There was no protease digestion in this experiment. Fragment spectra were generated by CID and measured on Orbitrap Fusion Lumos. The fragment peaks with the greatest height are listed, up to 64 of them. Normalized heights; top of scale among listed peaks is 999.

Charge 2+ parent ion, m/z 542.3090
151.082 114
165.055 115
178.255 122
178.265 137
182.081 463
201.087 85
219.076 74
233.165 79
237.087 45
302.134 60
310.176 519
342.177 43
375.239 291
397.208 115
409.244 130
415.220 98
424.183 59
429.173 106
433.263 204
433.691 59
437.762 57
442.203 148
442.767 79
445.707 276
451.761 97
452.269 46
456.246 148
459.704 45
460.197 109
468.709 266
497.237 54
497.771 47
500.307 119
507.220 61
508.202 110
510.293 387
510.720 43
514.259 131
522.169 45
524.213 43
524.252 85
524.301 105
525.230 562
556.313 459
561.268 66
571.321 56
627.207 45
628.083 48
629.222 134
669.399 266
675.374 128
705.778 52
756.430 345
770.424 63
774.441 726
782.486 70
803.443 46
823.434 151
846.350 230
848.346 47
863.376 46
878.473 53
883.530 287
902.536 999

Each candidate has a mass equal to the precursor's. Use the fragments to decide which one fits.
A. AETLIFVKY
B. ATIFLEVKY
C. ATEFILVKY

A, AETLIFVKY. Looking at matched b and y ions, we get 13 for A, 6 for B and 8 for C.

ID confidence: very high, 99%
Explained peaks: y1 +Y at 182.081 | y2 +K at 310.176 | y3 +V at 409.244 | y4 +F at 556.313 | y5 +I at 669.399 | y6 +L at 782.486 | y7 +T at 883.530 | b2 +AE at 201.087 | b3 +T at 302.134 | b4 +L at 415.220 | b6 +IF at 675.374 | b7 +V at 774.441 | b8 +K at 902.536 | y7-H2O^2+ at 433.263 | b4-H2O at 397.208 | b5-H2O at 510.293 | b7-H2O at 756.430 | b8-H2O^2+ at 442.767 | int. FVK at 375.239